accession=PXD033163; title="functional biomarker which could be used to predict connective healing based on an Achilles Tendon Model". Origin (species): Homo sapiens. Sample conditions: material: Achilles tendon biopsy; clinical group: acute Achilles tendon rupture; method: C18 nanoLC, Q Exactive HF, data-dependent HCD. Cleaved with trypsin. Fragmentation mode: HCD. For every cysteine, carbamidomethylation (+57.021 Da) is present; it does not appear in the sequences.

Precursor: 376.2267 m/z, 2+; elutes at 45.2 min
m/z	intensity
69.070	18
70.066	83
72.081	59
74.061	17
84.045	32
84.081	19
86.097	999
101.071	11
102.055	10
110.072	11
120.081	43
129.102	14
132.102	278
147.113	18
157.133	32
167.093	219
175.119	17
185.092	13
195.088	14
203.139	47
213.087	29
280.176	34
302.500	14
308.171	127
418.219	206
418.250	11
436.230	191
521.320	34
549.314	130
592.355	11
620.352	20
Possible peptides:
* GLHLQAL (0.65)
* something unlisted (0.35)
Identified fragments: 86.097 imm(L/I) | 132.102 y1+ | 549.314 b5+ | 308.171 b3+ | 203.139 y2+ | 280.176 a3+ | 521.320 a5+ | 84.045 imm(Q-NH3) | 620.352 b6+ | 592.355 a6+ | 110.072 imm(H) | 101.071 imm(Q)